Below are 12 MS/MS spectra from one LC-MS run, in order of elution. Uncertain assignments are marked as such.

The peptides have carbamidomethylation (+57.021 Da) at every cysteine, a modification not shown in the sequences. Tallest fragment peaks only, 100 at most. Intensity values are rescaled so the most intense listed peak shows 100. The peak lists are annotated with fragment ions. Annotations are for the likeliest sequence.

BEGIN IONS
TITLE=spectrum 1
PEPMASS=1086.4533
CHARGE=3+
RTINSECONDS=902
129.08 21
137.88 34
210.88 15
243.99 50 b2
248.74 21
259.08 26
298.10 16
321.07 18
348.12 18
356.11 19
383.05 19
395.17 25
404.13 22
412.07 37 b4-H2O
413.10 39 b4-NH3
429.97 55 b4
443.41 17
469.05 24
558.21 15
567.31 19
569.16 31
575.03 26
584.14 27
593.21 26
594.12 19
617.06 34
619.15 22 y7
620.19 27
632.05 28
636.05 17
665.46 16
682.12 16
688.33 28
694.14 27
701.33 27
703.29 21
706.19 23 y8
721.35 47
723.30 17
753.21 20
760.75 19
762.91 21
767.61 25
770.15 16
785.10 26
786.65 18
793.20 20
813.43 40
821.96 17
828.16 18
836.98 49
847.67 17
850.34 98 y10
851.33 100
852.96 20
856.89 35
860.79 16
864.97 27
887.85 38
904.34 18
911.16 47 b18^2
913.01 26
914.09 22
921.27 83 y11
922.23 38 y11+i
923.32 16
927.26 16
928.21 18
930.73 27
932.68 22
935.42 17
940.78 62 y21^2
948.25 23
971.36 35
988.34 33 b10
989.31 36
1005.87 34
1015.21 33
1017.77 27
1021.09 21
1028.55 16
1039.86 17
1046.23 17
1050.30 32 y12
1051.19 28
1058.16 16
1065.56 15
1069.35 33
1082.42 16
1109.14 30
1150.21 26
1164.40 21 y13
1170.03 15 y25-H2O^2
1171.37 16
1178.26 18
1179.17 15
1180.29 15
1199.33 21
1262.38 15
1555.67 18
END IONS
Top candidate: NESVVNNGSSLEM[Oxidation]GGNESNSANEASGSGGGSGER
Reliability: good, 90%
Modified residues: oxidation on M13
Cleavages seen: 11 of 33

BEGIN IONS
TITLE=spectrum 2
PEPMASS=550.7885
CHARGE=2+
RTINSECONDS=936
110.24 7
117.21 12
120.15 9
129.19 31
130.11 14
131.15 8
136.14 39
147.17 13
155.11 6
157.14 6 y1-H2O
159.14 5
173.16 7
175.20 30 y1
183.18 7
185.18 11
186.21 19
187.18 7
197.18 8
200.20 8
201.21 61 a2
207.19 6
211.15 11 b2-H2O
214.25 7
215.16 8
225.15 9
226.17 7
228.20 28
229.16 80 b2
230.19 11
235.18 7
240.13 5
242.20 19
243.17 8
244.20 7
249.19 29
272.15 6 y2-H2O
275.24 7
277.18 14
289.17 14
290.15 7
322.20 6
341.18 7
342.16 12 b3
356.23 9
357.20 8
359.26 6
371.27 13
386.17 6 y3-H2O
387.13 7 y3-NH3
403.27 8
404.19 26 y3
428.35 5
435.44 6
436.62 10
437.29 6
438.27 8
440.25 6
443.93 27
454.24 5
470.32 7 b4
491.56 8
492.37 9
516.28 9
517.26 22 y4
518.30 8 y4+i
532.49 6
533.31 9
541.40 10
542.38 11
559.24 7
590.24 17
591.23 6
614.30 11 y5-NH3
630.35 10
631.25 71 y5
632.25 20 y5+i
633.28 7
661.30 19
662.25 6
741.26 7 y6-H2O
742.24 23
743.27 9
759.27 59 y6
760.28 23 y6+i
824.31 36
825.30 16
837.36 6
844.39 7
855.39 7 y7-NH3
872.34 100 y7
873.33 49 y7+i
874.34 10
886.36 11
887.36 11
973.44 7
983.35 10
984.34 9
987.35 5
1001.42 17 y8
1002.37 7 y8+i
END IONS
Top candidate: VELQNLNDR
Reliability: firm, 99%
Modified residues: none
Cleavages seen: 7 of 8

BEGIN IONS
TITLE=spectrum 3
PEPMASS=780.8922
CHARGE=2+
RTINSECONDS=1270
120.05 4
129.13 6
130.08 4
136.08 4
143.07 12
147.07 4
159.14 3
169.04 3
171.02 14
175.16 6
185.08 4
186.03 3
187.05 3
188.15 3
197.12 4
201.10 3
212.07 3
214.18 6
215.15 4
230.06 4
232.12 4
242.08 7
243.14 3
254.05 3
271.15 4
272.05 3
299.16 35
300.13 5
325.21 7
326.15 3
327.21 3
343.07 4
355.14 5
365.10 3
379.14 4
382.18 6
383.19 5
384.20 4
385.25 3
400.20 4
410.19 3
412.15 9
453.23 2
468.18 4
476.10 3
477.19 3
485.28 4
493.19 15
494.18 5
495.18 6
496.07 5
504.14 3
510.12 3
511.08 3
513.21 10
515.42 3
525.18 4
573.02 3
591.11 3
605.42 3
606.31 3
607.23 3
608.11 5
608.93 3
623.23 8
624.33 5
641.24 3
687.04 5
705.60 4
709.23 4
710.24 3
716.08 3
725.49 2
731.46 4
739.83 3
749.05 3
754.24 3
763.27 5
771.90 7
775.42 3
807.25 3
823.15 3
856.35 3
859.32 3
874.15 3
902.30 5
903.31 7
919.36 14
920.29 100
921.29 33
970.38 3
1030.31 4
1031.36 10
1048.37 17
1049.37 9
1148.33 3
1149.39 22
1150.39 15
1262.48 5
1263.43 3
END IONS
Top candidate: no confident match

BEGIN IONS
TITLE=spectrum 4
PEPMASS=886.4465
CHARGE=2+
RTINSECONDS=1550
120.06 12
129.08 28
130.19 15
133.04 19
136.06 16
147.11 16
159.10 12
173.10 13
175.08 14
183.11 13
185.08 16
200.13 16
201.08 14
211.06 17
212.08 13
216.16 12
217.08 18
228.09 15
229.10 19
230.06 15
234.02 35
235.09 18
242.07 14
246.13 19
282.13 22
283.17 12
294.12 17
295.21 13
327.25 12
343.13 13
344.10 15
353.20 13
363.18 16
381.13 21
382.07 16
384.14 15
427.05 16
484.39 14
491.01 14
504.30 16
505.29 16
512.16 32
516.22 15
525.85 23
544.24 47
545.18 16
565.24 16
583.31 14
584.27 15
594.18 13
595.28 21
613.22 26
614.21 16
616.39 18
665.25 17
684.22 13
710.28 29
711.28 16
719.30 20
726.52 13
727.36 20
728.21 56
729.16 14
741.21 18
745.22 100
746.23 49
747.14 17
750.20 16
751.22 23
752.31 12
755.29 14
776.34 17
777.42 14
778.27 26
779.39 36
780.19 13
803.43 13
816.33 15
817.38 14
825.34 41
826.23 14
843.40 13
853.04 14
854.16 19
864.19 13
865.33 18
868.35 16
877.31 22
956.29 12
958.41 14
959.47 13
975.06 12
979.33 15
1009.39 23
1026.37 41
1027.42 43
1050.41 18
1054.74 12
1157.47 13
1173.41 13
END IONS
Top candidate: unknown

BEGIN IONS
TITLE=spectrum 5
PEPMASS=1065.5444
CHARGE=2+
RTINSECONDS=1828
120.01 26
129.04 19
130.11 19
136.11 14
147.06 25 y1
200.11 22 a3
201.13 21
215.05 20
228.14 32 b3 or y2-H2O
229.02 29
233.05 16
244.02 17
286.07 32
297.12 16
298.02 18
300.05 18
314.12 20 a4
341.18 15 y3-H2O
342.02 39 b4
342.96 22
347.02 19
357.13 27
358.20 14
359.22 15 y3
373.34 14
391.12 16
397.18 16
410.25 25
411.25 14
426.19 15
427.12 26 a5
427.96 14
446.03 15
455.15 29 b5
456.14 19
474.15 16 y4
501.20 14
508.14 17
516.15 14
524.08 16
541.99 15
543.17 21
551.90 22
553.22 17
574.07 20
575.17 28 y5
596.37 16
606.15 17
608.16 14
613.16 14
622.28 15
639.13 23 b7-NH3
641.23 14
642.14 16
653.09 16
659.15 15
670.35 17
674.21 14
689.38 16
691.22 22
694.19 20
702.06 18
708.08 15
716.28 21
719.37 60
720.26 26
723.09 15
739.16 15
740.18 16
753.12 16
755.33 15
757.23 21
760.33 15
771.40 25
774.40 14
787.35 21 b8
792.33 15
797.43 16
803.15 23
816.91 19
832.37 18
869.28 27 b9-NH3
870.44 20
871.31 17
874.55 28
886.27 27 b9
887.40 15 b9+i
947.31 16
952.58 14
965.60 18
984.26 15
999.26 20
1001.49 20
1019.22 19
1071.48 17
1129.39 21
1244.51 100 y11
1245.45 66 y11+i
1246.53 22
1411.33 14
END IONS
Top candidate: GGINLNSMVPQSELDTDLVK
Reliability: good, 90%
Modified residues: none
Cleavages seen: 8 of 19

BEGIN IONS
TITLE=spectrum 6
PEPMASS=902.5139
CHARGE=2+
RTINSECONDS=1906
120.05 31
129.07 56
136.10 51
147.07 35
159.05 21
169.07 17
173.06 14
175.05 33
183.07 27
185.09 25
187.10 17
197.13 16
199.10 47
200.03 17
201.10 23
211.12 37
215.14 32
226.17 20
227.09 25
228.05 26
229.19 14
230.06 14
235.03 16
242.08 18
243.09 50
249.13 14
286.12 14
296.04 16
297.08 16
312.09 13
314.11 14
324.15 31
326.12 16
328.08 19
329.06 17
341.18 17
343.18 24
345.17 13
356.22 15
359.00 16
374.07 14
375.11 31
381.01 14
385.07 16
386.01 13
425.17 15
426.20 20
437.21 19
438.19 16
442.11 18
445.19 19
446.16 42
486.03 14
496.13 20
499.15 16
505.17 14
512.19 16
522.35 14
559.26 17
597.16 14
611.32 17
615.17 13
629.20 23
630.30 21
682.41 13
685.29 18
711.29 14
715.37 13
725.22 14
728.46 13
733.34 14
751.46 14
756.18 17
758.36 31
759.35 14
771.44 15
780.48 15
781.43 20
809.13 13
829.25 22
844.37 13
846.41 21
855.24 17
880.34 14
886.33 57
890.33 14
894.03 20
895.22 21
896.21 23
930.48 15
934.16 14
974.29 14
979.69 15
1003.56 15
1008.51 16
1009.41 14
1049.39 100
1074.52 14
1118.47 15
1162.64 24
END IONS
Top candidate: none found

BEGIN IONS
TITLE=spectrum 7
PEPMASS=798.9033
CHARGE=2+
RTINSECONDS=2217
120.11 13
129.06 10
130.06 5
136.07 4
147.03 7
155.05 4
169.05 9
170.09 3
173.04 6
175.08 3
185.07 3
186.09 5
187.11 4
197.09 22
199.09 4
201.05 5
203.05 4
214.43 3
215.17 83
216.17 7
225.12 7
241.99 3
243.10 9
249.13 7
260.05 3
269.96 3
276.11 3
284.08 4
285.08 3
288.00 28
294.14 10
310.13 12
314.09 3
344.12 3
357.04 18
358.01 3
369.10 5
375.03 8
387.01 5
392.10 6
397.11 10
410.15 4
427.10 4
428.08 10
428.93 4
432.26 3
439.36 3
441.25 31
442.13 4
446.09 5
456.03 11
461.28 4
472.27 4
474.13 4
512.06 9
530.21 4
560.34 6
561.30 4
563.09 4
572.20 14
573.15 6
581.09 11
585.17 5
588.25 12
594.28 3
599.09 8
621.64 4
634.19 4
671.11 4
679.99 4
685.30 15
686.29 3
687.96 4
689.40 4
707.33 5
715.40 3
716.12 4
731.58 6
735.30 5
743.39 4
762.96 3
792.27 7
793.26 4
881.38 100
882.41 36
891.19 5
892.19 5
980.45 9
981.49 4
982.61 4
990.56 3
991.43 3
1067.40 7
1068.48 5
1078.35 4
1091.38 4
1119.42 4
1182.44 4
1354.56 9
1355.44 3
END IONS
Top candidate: no confident match

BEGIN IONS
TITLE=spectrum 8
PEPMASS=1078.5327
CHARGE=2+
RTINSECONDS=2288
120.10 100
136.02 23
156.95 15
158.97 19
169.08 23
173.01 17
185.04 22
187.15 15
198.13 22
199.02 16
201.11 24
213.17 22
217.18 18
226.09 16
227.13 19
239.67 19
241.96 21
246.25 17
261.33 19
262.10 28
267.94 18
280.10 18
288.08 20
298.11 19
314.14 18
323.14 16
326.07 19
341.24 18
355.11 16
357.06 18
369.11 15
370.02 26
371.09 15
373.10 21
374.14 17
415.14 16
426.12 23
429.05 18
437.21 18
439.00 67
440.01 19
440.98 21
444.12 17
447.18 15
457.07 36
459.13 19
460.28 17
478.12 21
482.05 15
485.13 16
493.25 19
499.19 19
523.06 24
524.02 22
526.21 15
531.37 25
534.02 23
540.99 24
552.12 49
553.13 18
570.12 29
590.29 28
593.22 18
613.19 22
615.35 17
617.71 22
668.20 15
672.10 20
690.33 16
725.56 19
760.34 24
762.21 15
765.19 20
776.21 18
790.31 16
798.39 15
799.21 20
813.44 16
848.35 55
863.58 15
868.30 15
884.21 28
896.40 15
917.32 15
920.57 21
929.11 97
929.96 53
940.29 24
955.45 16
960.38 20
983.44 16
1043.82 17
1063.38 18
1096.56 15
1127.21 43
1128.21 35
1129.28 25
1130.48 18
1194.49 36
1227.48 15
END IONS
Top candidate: no peptide assigned

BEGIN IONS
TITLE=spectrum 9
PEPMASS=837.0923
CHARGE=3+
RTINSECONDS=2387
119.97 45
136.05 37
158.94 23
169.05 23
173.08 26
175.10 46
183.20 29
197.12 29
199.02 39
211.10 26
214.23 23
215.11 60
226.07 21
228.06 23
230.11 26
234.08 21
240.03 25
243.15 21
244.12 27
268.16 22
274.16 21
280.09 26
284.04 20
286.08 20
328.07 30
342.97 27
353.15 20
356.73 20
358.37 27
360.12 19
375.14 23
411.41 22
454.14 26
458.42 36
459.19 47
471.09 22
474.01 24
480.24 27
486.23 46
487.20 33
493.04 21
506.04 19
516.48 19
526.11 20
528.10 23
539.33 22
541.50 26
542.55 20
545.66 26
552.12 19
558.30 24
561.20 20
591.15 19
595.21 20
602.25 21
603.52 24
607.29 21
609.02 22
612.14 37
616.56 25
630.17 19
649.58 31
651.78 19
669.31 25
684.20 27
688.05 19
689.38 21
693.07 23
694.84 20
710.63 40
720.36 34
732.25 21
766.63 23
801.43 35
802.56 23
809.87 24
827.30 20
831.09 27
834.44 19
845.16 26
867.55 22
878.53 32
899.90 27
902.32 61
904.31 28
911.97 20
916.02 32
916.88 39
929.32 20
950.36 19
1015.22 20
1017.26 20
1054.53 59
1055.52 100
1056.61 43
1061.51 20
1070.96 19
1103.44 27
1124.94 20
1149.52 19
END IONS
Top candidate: none found

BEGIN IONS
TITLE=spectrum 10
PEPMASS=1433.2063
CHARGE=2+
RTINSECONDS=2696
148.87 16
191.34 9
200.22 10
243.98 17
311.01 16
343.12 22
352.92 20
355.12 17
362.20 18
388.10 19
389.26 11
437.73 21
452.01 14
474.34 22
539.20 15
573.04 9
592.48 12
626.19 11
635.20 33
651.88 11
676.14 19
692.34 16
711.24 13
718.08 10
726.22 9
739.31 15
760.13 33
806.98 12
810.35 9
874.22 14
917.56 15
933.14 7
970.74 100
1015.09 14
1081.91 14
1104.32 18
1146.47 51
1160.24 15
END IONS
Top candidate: not identified

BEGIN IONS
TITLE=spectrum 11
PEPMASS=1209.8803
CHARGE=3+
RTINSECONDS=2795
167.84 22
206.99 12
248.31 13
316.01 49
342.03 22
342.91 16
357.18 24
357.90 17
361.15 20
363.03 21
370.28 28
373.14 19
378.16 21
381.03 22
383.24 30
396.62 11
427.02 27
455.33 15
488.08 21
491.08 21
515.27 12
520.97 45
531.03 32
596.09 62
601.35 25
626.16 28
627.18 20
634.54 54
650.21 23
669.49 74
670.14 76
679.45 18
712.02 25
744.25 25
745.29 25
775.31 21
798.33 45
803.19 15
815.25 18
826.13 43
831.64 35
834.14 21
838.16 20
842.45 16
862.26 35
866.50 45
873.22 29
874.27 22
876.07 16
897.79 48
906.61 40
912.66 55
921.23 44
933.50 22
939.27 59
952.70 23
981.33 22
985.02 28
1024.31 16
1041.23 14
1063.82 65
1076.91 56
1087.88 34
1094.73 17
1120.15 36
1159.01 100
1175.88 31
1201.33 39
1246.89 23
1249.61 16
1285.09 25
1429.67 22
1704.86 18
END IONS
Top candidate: no peptide assigned

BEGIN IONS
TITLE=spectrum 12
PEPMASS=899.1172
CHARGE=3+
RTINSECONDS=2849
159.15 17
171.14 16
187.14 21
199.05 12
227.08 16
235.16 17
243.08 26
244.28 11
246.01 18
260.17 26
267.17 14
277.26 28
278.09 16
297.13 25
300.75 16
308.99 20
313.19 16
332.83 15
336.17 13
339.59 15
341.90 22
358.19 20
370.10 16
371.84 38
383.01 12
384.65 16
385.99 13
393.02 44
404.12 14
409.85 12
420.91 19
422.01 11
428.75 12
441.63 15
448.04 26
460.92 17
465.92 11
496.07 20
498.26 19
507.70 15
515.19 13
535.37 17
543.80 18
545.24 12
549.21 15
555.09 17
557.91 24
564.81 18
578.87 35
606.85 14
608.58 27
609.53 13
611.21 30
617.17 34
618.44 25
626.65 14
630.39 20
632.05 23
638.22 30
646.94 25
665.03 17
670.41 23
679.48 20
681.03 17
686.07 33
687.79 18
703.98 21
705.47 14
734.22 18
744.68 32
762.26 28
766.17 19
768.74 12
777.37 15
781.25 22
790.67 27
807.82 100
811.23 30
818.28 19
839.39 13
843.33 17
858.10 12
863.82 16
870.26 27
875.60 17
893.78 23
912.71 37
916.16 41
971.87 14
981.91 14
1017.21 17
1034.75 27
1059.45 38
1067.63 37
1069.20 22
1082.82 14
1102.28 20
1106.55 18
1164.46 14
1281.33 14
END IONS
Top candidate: no confident match

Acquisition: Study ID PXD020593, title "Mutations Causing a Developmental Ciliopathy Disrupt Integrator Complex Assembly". The study covers Drosophila melanogaster and Homo sapiens. The sample: strain: S2. Enzyme: trypsin. Data were collected on Orbitrap Fusion. Fragment tolerance: 0.5 m/z.